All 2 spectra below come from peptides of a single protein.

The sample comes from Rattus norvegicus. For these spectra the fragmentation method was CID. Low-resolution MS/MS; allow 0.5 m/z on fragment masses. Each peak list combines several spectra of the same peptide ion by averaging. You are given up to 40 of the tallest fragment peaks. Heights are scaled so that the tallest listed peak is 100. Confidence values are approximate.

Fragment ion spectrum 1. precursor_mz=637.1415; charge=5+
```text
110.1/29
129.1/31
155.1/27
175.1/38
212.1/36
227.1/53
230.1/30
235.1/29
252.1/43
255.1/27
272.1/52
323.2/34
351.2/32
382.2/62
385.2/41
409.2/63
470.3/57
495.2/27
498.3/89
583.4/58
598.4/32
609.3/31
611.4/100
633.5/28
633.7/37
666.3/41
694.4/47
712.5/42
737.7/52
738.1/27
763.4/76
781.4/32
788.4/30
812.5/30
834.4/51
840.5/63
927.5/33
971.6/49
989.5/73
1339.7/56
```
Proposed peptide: RDILITQMGTAQSVSLKPGPVPEPGAEPHR
Confidence: high, 99%
Fragment annotation: 110.1 immonium H, 129.1 a1, 175.1 y1, 255.1 b2-NH3, 272.1 b2, 382.2 y7²⁺, 385.2 b3, 409.2 y3, 495.2 y9²⁺, 498.3 b4, 609.3 y5, 611.4 b5, 633.7 precursor-H2O⁵⁺, 666.3 y6, 694.4 b6-H2O, 712.5 b6, 737.7 y22³⁺, 763.4 y7, 781.4 y23³⁺, 812.5 a7, 834.4 y16²⁺, 840.5 b7, 927.5 y18²⁺, 971.6 b8, 989.5 y9, 1339.7 y13

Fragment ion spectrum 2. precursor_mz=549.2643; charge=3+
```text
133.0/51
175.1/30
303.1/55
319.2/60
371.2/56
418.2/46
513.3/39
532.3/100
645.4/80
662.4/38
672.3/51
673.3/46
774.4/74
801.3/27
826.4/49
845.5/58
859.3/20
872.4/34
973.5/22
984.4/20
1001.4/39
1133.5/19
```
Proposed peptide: AAC(cam)PLC(cam)QAELNVGSR
Confidence: high, 99%
Fragment annotation: 175.1 y1, 303.1 b3, 319.2 y3, 418.2 y4, 513.3 b5, 532.3 y5, 645.4 y6, 672.3 y12²⁺, 774.4 y7, 801.3 b7, 845.5 y8, 872.4 b8, 973.5 y9, 984.4 b9-NH3, 1001.4 b9, 1133.5 y10

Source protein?
Protein bassoon (Bsn, O88778).